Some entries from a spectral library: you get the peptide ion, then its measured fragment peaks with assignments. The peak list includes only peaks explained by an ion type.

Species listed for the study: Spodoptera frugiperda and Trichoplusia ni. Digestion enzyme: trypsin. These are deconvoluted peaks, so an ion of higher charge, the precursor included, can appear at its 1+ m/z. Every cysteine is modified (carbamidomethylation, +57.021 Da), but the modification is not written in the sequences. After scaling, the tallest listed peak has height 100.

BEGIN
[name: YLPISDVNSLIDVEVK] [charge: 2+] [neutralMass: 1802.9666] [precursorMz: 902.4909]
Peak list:
129.102,13 y1-H2O
130.086,10 y1-NH3
136.076,43 imm. Y
147.113,19 y1
173.128,3 int. IS-CO
183.114,2 int. IS-H2O
183.149,100 int. LP-CO
187.108,4 int. DV-CO
201.123,7 int. IS
211.144,35 int. LP
215.103,3 int. DV
228.170,3 y2-H2O
229.118,6 int. ID
246.181,18 y2
249.160,36 a2
277.155,14 b2
280.166,4 int. PIS-H2O
298.176,14 int. PIS
302.134,3 int. SDV
315.168,4 int. NSL
328.186,3 int. IDV
342.202,2 int. LID
344.145,6 int. DVE
357.214,10 y3-H2O
374.206,4 b3
375.225,8 y3
413.203,27 int. PISD
415.220,2 int. ISDV
416.178,3 int. SDVN
429.236,2 int. SLID
457.231,3 int. IDVE
474.293,16 y4
512.272,8 int. PISDV
589.320,17 y5
626.314,4 int. PISDVN
702.405,12 y6
815.491,6 y7
999.538,4 y9-NH3
1016.564,21 y9
1115.631,9 y10
1230.656,8 y11
1317.690,47 y12
1430.777,6 y13
1509.807,4 y14-H2O
1527.832,16 y14
END
How sure: high, 99%